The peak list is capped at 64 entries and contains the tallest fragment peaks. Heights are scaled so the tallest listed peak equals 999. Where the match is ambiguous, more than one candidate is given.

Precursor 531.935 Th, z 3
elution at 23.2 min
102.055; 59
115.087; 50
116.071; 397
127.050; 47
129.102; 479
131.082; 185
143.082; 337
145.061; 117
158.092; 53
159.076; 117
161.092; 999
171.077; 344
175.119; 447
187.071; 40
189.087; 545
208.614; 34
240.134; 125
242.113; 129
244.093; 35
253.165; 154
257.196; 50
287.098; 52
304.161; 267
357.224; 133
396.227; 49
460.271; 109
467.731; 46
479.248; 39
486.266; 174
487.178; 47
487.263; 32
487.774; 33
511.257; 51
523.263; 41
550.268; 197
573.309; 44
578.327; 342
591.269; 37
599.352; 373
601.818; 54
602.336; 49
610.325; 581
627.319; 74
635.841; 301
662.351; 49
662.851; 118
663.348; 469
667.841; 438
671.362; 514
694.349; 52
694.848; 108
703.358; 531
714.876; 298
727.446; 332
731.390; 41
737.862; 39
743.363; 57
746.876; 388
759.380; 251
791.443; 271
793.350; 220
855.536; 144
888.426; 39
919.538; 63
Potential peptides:
* TSADGNEKKIEM(+15.99)VR, almost certain, 99%
Mods: oxidation on M12 | Formula: C64H112N20O25S | Monoisotopic mass: 1592.7828 Da | Matched intensity: 74% | Backbone bonds with an ion: 9 of 13 | From protein: 14-3-3 protein gamma (YWHAG, P61981) | Measured neutral mass: 1592.783 Da | Residues the ladder does not order: G5-E7, E11-V13
What each peak is:
- 161.092: a2
- 610.325: y10++
- 189.087: b2
- 703.358: y12++
- 671.362: y12-CH4SO++
- 663.348: y5
- 175.119: y1
- 667.841: y11++
- 746.876: y13++
- 599.352: y5-CH4SO
- 171.077: b2-H2O
- 578.327: y10-CH4SO++
- 727.446: y6-CH4SO
- 635.841: y11-CH4SO++
- 714.876: y13-CH4SO++
- 791.443: y6
- 550.268: y4
- 131.082: SA-CO internal
- 486.266: y4-CH4SO
- 855.536: y7-CH4SO
- 357.224: y3-CH4SO
- 242.113: b3-H2O
- 159.076: SA internal
- 460.271: y7++
- 694.848: y12-NH3++
- 919.538: y7
- 102.055: Imm-E
- 601.818: y10-NH3++
- 158.092: y1-NH3
- 287.098: DGN internal
- 694.349: y12-H2O++
- 257.196: KK internal
- 396.227: y6++
- 573.309: y9-NH3++
- 187.071: AD internal
- 737.862: y13-H2O++
- 244.093: NE internal

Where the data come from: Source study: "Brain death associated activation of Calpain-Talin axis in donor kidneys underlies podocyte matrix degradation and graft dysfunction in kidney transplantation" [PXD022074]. The sample comes from Homo sapiens. Sample details: run type: fraction series; material: kidney cortex biopsy, pooled; fraction: gel slice 18. The digest was prepared with trypsin. Spectra were acquired on Q Exactive HF.